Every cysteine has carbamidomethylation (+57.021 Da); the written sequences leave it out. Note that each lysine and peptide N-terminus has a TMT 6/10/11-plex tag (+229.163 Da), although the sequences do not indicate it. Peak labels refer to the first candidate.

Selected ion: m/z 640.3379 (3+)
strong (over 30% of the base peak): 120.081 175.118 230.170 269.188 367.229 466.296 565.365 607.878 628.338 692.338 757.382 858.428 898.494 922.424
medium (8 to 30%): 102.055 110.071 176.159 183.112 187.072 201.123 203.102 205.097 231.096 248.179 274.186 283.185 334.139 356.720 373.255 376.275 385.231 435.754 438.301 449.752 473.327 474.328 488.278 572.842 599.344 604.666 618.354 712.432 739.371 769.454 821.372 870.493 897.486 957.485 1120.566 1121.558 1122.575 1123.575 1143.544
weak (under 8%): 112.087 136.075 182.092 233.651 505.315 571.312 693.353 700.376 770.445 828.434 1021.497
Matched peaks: y1 +R (175.118); y2 +V (274.186); y3 +V (373.255); y4 +D (488.278); y6 +GM[Oxidation] (692.338); y7 +E (821.372); y8 +T (922.424); y9 +V (1021.497); b1 +H (367.229); b2 +V (466.296); b2++ (233.651); b3 +V (565.365); b3++ (283.185); b4 +F (712.432); b4++ (356.720); b5 +G (769.454); b5++ (385.231); b6 +E (898.494); b6++ (449.752); y6-CH4SO (628.338); y7-CH4SO (757.382); y8-CH4SO (858.428); a2 (438.301); int(VT-H2O) (183.112); int(GE) (187.072); int(VT) (201.123); int(TE-CO) (203.102); int(FG) (205.097); int(TE) (231.096); int(FGE) (334.139); imm(E) (102.055); imm(H) (110.071); imm(R-NH3) (112.087); imm(F) (120.081); intact tag (230.170)
Possible peptides:
1) HVVFGEVTEGM[Oxidation]DVVR 90%
Formula: C81[13C]4H136N21[15N]O26S; Mass error: +5.1 ppm; Backbone bonds with an ion: 13 of 14; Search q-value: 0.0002; Protein match: Peptidyl-prolyl cis-trans isomerase E (PPIE, A0A8V0Z3A2); Residues: 262-276; Organism: Gallus gallus

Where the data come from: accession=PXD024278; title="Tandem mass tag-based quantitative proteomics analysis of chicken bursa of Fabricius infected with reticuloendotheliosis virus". The sample was taken from Gallus gallus. Experimental condition: strain: specific-pathogen-free chicken; material: bursa of Fabricius; fraction: 5. The peptides come from proteins digested with trypsin. MS2 spectra: HCD, acquired on Q Exactive Plus.